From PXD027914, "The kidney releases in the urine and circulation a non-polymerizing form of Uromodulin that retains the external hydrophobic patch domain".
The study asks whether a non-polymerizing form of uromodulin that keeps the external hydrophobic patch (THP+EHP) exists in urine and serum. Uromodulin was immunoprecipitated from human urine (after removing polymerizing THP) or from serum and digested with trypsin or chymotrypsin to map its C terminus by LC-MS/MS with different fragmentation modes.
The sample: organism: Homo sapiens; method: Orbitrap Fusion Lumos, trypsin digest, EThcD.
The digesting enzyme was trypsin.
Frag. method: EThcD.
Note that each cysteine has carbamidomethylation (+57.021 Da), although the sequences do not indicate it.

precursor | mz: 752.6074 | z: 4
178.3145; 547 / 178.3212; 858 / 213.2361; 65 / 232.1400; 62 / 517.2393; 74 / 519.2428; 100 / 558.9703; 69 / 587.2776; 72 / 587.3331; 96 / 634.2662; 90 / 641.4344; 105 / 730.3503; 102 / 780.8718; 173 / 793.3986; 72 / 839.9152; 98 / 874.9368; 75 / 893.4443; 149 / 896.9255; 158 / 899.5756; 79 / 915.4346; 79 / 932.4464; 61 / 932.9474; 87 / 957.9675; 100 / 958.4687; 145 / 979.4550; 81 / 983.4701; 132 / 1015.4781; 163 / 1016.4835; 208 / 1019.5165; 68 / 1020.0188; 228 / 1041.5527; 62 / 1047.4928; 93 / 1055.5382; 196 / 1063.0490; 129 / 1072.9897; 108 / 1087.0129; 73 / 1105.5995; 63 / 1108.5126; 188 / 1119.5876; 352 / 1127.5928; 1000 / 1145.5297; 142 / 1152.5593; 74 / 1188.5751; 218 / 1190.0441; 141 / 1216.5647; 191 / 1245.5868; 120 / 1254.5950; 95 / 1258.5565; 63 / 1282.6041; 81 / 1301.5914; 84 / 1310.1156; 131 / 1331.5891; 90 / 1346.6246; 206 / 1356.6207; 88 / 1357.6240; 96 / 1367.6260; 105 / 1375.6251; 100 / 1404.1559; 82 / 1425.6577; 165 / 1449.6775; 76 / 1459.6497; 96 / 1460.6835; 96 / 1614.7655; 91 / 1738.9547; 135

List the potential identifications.
1. KEDEDALPTEADKTKPEDDAYLAETGR | 98%

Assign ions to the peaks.
y2 = 232.1400, c4 = 519.2428, c5 = 634.2662, c13(2+) = 730.3503, c14(2+) = 780.8718, z7 = 793.3986, c16(2+) = 893.4443, z16(2+) = 896.9255, c8 = 915.4346, z17(2+) = 932.4464, z17(2+) isotope = 932.9474, c17(2+) = 957.9675, c17(2+) isotope = 958.4687, z9 = 979.4550, c18(2+) = 1015.4781, c9 = 1016.4835, z19(2+) = 1047.4928, c19(2+) = 1072.9897, c20(2+) = 1108.5126, c10 = 1145.5297, z21(2+) = 1152.5593, c21(2+) = 1190.0441, c11 = 1216.5647, z23(2+) = 1245.5868, z24(2+) = 1310.1156, c12 = 1331.5891, c24(2+) = 1346.6246, z25(2+) = 1367.6260, y25(2+) = 1375.6251, c26(2+) = 1425.6577, z13+H = 1449.6775